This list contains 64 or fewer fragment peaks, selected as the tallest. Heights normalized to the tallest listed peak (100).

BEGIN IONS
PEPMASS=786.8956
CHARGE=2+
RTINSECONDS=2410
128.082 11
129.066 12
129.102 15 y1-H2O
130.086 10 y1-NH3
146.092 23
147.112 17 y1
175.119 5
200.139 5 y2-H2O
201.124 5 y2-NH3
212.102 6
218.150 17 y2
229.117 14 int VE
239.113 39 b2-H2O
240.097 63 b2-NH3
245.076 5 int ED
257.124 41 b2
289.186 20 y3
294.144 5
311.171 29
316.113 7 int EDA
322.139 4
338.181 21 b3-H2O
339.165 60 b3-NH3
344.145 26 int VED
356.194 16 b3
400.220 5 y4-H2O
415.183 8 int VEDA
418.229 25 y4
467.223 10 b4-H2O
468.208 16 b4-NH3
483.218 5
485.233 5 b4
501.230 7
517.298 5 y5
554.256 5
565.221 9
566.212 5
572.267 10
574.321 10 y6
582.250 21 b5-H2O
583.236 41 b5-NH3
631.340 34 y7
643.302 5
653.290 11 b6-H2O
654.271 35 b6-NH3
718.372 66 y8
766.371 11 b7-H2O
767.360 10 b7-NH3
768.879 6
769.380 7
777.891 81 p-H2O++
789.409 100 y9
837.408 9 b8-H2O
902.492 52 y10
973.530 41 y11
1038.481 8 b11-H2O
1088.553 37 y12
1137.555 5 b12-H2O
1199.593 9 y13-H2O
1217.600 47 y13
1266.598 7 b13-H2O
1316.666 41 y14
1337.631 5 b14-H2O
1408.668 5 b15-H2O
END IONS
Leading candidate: QQVEDALASGGVEAAK - 0.99
Monoisotopic mass: 1571.7791 Da; Explained intensity: 88%; Backbone bonds with an ion: 14 of 15; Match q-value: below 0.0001; Precursor neutral mass: 1571.777 Da; Order not shown by the fragments: none

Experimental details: Origin (species): Maribacter sp. MAR_2009_72. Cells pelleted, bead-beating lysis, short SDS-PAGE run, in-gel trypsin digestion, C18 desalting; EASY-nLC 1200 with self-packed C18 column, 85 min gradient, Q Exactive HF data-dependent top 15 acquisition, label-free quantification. The sample: strain: MAR_2009_72 (DSM 29384); material: cells; medium: HaHa_100V with 0.3 g/L casamino acids; treatment: galactose; dose: 2 g/L; time: harvest at OD600 0.25. Proteins were cut into peptides with trypsin. Instrument and fragmentation method: Q Exactive HF, HCD.